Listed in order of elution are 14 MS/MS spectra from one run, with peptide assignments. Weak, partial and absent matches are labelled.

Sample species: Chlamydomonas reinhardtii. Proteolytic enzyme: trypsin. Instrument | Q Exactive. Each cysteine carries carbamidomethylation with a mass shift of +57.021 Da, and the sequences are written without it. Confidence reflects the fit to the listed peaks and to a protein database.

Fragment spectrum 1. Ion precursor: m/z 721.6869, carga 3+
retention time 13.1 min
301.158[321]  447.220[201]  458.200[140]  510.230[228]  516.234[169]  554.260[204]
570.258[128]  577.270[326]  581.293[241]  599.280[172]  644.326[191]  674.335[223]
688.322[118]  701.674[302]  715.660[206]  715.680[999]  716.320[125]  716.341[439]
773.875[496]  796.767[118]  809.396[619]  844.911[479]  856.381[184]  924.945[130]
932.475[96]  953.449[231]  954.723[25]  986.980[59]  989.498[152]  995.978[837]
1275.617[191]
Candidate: TASGASAAAEASAGAGKGAEAASGGGK 90%
PTMs: none | Neutral mass: 2162.039 Da
Peaks accounted for: 932.48 -> y11; 989.50 -> y12; 1275.62 -> y16; 773.88 -> y19^2+; 809.40 -> y20^2+; 844.91 -> y21^2+; 995.98 -> y25^2+; 688.32 -> b9; 986.98 -> y25-18^2+; 599.28 -> b8-18; 715.68 -> precursor-18^3+

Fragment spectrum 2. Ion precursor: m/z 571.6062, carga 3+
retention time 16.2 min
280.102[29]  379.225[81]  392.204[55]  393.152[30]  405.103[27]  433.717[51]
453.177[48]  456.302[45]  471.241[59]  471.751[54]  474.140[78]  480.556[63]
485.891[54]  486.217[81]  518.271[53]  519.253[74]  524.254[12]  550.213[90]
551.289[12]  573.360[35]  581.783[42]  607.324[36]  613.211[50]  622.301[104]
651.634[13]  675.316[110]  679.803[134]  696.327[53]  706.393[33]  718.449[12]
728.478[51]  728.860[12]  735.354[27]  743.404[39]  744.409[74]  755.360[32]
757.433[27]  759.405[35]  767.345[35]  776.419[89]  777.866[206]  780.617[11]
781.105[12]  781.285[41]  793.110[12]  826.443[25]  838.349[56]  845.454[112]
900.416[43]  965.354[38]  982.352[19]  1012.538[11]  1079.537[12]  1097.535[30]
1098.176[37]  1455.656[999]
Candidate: SAVPDM[Oxidation]DHTTGEPALR 90%
PTMs: oxidation on M6 | Neutral mass: 1711.797 Da
Peaks accounted for: 456.30 -> y4; 743.40 -> y7; 622.30 -> y11^2+; 679.80 -> y12^2+; 1455.66 -> y13; 485.89 -> y13^3+; 777.87 -> y14^2+; 826.44 -> y8-18

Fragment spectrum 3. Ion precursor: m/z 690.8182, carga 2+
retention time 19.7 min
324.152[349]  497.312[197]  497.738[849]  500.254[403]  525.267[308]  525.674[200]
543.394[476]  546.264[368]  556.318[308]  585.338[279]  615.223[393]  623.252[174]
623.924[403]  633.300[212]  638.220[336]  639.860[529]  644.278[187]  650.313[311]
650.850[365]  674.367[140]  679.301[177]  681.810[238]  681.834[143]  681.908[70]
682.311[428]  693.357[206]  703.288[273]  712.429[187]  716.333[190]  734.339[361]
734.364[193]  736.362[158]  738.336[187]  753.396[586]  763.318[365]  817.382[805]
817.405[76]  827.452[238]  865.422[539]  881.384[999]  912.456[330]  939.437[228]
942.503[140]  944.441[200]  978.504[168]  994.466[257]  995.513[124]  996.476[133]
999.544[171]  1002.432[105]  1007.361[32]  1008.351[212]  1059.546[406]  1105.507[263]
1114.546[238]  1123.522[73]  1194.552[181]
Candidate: WAEIM[Oxidation]TNM[Oxidation]QPK 99%
PTMs: oxidation on M5 and oxidation on M8 | Neutral mass: 1379.622 Da
Peaks accounted for: 633.30 -> y5; 734.34 -> y6; 881.38 -> y7; 994.47 -> y8; 497.74 -> y8^2+; 1123.52 -> y9; 1194.55 -> y10; 500.25 -> b4; 716.33 -> y6-18; 817.38 -> y7-64; 1105.51 -> y9-18; 681.81 -> precursor-18^2+; 682.31 -> precursor-17^2+

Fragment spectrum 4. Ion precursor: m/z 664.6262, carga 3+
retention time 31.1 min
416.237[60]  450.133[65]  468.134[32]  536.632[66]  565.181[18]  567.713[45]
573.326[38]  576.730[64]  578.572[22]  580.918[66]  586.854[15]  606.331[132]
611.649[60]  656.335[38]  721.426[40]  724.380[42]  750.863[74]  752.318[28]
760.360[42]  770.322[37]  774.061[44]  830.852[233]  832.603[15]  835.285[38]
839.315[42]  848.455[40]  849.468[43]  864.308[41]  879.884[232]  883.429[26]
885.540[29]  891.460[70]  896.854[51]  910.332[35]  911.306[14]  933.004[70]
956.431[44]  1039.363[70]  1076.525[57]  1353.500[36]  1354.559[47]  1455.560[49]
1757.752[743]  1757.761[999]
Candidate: AYPCFCTDEELEAMKK 90%
PTMs: only the fixed ones | Neutral mass: 1990.857 Da
Peaks accounted for: 606.33 -> y5; 848.46 -> y7; 830.85 -> y13^2+; 1757.75 -> y14; 468.13 -> internal CFC

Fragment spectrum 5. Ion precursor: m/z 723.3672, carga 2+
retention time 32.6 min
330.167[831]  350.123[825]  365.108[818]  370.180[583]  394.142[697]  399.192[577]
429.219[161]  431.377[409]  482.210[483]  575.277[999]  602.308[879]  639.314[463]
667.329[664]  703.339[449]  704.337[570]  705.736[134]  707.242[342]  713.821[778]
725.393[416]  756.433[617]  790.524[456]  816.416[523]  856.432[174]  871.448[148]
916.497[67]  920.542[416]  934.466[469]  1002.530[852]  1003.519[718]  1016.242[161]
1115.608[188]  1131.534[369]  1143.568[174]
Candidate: GGSELSVLQGEVDR 90%
PTMs: none | Neutral mass: 1444.720 Da
Peaks accounted for: 575.28 -> y5; 703.34 -> y6; 816.42 -> y7; 1002.53 -> y9; 1115.61 -> y10; 871.45 -> b9; 725.39 -> b8-18; 330.17 -> internal SEL

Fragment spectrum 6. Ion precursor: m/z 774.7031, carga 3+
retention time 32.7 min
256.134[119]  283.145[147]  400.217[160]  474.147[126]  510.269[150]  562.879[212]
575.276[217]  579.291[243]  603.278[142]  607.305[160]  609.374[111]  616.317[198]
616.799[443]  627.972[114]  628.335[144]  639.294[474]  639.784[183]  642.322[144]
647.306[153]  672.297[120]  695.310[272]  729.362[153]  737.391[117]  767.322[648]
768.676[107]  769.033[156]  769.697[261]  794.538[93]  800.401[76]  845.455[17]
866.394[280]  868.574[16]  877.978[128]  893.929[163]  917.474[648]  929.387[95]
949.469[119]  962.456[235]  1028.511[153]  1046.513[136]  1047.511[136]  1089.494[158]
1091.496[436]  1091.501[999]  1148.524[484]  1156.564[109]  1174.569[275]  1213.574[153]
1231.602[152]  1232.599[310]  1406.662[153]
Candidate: KVGDPFSSVEQGPQVDDDQFK 90%
PTMs: none | Neutral mass: 2321.087 Da
Peaks accounted for: 767.32 -> y6; 866.39 -> y7; 1091.50 -> y9; 1148.52 -> y10; 400.22 -> b4; 917.47 -> b9; 1046.51 -> b10; 1174.57 -> b11; 1231.60 -> b12; 800.40 -> b8-18; 1028.51 -> b10-18; 1156.56 -> b11-18; 1213.57 -> b12-18; 607.31 -> b12-18^2+; 769.03 -> precursor-17^3+; 474.15 -> internal DDDQ; 647.31 -> internal PFSSVE; 1047.51 -> b10 13C

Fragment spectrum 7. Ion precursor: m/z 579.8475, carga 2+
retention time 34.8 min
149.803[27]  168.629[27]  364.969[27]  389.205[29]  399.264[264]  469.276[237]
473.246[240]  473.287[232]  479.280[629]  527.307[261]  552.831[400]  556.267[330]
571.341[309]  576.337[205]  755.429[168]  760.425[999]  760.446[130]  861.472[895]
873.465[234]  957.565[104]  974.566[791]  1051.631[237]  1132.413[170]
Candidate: ALLTSSIGQLR 90%
PTMs: none | Neutral mass: 1157.680 Da
Peaks accounted for: 473.29 -> y4; 760.43 -> y7; 861.47 -> y8; 974.57 -> y9; 399.26 -> b4; 479.28 -> y9-17^2+; 571.34 -> precursor-17^2+; 389.21 -> internal LTSS

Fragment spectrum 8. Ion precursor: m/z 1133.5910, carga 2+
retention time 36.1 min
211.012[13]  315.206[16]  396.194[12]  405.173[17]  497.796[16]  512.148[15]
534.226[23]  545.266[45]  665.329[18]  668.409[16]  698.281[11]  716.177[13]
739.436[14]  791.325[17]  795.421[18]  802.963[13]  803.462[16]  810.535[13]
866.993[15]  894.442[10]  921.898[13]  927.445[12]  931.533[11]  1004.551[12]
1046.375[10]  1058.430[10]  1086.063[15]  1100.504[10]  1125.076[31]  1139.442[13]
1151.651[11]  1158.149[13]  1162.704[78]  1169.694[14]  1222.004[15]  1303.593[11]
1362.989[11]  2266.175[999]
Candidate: [Acetyl]-SEFQEAGPGPGSSALKVPAVPAK 60%
Neutral mass: 2265.167 Da
Peaks accounted for: 315.21 -> y3; 866.99 -> y19^2+; 1004.55 -> y21^2+; 534.23 -> b4; 791.33 -> b7; 1125.08 -> precursor-17^2+

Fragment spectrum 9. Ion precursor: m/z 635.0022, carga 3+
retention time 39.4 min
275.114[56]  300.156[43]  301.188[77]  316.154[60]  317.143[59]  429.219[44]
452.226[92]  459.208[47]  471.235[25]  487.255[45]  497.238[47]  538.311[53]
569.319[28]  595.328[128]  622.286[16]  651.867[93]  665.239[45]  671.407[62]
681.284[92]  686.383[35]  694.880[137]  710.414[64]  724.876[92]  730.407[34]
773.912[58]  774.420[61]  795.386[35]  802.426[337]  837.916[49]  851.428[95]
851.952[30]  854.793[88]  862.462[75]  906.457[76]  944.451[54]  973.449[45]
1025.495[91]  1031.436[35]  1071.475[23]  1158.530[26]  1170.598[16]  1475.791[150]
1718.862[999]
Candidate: ALDGASSLDDVLLGTGSRR 90%
PTMs: none | Neutral mass: 1901.985 Da
Peaks accounted for: 694.88 -> y13^2+; 1475.79 -> y14; 773.91 -> y15^2+; 802.43 -> y16^2+; 1718.86 -> y17; 300.16 -> b3; 851.43 -> y17-17^2+; 497.24 -> b6-18; 774.42 -> y15^2+ 13C

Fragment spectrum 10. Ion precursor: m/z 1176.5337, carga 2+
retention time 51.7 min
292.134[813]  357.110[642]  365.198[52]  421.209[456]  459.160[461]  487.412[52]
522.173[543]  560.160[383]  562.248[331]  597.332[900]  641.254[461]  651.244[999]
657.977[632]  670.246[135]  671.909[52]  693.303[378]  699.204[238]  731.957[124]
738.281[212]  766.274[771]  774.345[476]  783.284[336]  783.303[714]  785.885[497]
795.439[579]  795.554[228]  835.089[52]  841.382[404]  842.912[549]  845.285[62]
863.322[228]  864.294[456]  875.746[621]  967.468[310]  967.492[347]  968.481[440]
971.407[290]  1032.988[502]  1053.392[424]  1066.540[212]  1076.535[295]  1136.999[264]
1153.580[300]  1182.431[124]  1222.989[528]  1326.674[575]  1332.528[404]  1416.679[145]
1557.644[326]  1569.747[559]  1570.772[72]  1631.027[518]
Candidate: DDGSFFNPGDFSVGDTVSIYGR 90%
PTMs: none | Neutral mass: 2351.053 Da
Peaks accounted for: 795.44 -> y7; 967.49 -> y9; 1066.54 -> y10; 1153.58 -> y11; 1569.75 -> y15; 1032.99 -> y19^2+; 522.17 -> b5; 783.30 -> b7; 357.11 -> b4-18; 651.24 -> b6-18; 766.27 -> b7-17; 863.32 -> b8-17; 1182.43 -> b11-17; 421.21 -> internal SIYG

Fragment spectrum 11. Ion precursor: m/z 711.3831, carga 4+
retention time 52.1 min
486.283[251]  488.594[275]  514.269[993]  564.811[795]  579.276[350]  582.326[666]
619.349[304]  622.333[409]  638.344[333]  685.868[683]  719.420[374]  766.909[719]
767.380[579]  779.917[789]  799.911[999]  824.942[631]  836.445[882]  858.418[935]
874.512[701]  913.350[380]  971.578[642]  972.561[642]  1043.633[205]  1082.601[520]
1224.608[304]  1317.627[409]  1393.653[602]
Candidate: KIASGEEKELGDISTLAEPGVVDMLIK 60%
Neutral mass: 2841.503 Da
Peaks accounted for: 619.35 -> y5; 874.51 -> y8; 971.58 -> y9; 486.28 -> y9^2+; 685.87 -> b13^2+; 779.92 -> b15^2+; 836.45 -> b16^2+; 1082.60 -> y10-18

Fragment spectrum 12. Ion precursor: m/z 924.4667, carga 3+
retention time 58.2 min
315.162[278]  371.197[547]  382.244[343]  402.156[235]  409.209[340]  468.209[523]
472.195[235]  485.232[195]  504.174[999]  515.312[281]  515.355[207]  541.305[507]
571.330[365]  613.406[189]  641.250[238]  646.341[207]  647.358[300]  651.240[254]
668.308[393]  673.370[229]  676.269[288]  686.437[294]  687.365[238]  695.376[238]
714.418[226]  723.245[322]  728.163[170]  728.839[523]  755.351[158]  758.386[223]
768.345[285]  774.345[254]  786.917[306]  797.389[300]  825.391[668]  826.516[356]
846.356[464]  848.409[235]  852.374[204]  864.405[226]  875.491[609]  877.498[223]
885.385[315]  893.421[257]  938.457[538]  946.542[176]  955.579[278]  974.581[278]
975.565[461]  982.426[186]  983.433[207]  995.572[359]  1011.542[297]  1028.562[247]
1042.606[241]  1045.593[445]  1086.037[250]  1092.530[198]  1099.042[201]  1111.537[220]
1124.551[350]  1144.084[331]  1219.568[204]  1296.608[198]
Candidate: IEQNPEGGLTAQDMEIAVTKALEQSV 90%
PTMs: none | Neutral mass: 2770.378 Da
Peaks accounted for: 646.34 -> y6; 875.49 -> y8; 1045.59 -> y10; 1144.08 -> y22^2+; 371.20 -> b3; 485.23 -> b4; 768.35 -> b7; 938.46 -> b9; 1099.04 -> b21^2+; 315.16 -> y3-18; 1028.56 -> y10-17; 571.33 -> y11-17^2+; 758.39 -> y14-18^2+; 468.21 -> b4-17; 1092.53 -> b11-18; 504.17 -> internal QDME

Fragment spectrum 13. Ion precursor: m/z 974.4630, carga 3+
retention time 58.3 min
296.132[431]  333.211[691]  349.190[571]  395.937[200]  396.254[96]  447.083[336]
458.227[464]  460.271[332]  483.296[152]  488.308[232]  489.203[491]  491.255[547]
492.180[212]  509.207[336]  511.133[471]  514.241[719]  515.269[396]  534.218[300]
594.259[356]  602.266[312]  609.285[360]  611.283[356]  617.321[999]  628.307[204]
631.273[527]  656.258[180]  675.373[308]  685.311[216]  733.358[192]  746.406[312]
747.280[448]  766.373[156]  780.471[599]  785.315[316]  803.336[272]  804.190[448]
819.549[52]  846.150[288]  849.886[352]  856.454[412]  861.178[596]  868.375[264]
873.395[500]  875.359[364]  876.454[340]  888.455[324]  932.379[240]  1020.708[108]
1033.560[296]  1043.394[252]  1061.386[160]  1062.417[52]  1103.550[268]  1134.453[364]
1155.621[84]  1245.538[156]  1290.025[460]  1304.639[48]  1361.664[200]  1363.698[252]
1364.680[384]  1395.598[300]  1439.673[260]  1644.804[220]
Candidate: GQEPDEFEEQVAQALFDLEATNAELK 90%
PTMs: none | Neutral mass: 2920.367 Da
Peaks accounted for: 460.27 -> y4; 675.37 -> y6; 746.41 -> y7; 1103.55 -> y10; 1363.70 -> y12; 656.26 -> b6; 803.34 -> b7; 932.38 -> b8; 1061.39 -> b9; 509.21 -> b5-18; 785.32 -> b7-18; 1043.39 -> b9-18

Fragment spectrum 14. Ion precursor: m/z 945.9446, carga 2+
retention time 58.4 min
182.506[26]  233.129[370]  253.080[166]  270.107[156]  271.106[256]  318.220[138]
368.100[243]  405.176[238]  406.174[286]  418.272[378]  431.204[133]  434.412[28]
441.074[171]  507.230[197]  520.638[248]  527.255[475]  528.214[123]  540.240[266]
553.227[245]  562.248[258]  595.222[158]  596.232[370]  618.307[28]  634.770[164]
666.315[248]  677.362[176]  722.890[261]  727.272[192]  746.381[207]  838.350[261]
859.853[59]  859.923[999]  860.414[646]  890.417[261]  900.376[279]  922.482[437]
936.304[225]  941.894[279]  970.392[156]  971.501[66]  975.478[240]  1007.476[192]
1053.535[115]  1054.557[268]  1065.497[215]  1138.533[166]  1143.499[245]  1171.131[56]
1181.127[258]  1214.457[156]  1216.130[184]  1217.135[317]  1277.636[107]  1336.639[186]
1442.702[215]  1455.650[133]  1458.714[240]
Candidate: GDPYYELMDEFLTAVK 90%
PTMs: none | Neutral mass: 1889.875 Da
Peaks accounted for: 418.27 -> y4; 922.48 -> y8; 1053.54 -> y9; 1458.71 -> y12; 859.92 -> y14^2+; 270.11 -> b3; 596.23 -> b5; 838.35 -> b7; 1277.64 -> y11-18; 553.23 -> internal PYYE; 666.32 -> internal PYYEL